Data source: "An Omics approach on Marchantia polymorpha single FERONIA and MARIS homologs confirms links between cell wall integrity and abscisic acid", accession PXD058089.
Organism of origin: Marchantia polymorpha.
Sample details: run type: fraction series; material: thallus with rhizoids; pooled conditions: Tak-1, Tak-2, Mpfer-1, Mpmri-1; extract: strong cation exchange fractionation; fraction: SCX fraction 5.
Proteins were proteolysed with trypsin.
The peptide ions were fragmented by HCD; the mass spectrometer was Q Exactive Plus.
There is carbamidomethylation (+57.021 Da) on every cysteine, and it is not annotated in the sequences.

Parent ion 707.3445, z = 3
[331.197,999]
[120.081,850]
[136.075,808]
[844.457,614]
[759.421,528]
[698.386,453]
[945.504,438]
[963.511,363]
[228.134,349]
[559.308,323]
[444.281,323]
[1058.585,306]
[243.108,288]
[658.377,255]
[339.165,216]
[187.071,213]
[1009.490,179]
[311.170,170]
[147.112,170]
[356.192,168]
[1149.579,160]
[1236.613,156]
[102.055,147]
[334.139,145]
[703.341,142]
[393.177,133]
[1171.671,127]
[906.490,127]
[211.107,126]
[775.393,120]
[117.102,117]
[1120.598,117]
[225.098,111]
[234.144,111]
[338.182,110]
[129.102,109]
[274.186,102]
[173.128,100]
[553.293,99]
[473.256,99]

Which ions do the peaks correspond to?
147.112 is y1 +K, 234.144 is y2 +S, 331.197 is y3 +P, 444.281 is y4 +L, 559.308 is y5 +D, 658.377 is y6 +V, 759.421 is y7 +T, 906.490 is y8 +F, 963.511 is y9 +G, 1149.579 is y11 +GE, 1236.613 is y12 +S, 228.134 is b2 +VQ, 129.102 is y1-H2O, 945.504 is y9-H2O, 473.256 is y9-H2O 2+, 211.107 is b2-NH3, 703.341 is b7-H2O, 187.071 is int GE, 334.139 is int EGF, 393.177 is int SGFT, 102.055 is immonium E, 120.081 is immonium F, 136.075 is immonium Y

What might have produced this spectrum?
- VQSGFTTYSGEGFTVDLPSK 0.99

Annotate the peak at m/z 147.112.
At m/z 147.112: y1, corresponding to the last residue (K), charge 1+.

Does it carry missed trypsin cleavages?
Count: 0.

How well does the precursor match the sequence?
Error +0.3 ppm vs. calculated m/z 707.3443.

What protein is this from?
23 kDa subunit of oxygen evolving system of photosystem II (AXG93_509s1060, A0A176W9F6), residues 235 to 254 (other genes whose proteins hold it: 1).